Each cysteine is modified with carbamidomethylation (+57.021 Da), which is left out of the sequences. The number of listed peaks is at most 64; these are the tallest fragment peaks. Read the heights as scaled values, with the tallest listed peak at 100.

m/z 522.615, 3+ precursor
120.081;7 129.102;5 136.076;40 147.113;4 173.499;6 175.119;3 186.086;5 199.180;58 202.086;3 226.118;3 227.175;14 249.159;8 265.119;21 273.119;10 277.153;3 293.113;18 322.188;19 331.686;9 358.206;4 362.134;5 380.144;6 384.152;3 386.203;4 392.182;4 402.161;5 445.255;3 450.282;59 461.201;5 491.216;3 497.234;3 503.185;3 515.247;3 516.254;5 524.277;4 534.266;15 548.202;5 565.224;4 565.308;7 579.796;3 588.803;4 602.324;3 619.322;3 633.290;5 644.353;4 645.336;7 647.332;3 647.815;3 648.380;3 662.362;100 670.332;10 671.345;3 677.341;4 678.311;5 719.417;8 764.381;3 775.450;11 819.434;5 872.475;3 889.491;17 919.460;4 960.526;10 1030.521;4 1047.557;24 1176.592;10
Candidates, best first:
#1 LLYESANIPDFRK (99%)
Mods: none
Formula: C72H112N18O21
Calculated mass: 1564.8249 Da
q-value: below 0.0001
Stretches of unproven order: F11-R12
Identified fragments:
120.081;7 [immonium F] 129.102;5 [y1-H2O] 136.076;40 [immonium Y] 147.113;4 [y1] 173.499;6 [?] 175.119;3 [?] 186.086;5 [internal AN] 199.180;58 [a2] 202.086;3 [?] 226.118;3 [?] 227.175;14 [b2] 249.159;8 [internal LY-CO] 265.119;21 [internal YE-CO] 273.119;10 [internal SAN] 277.153;3 [internal LY] 293.113;18 [internal YE] 322.188;19 [?] 331.686;9 [y5(2+)] 358.206;4 [?] 362.134;5 [internal YES-H2O] 380.144;6 [internal YES] 384.152;3 [?] 386.203;4 [internal SANI] 392.182;4 [?] 402.161;5 [internal ESAN] 445.255;3 [y7(2+)] 450.282;59 [y3] 461.201;5 [?] 491.216;3 [?] 497.234;3 [?] 503.185;3 [?] 515.247;3 [?] 516.254;5 [internal PDFR] 524.277;4 [y9(2+)] 534.266;15 [?] 548.202;5 [?] 565.224;4 [?] 565.308;7 [y4] 579.796;3 [y10-H2O(2+)] 588.803;4 [y10(2+)] 602.324;3 [?] 619.322;3 [?] 633.290;5 [?] 644.353;4 [y5-H2O] 645.336;7 [y5-NH3] 647.332;3 [?] 647.815;3 [?] 648.380;3 [?] 662.362;100 [y5] 670.332;10 [y11(2+)] 671.345;3 [?] 677.341;4 [b6] 678.311;5 [?] 719.417;8 [?] 764.381;3 [?] 775.450;11 [y6] 819.434;5 [?] 872.475;3 [?] 889.491;17 [y7] 919.460;4 [?] 960.526;10 [y8] 1030.521;4 [y9-NH3] 1047.557;24 [y9] 1176.592;10 [y10]

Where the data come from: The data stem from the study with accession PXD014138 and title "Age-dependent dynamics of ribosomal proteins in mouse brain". The origin of the sample is Mus musculus. Proteins were proteolysed with trypsin. The mass spectrometer used for acquisition was Orbitrap Fusion.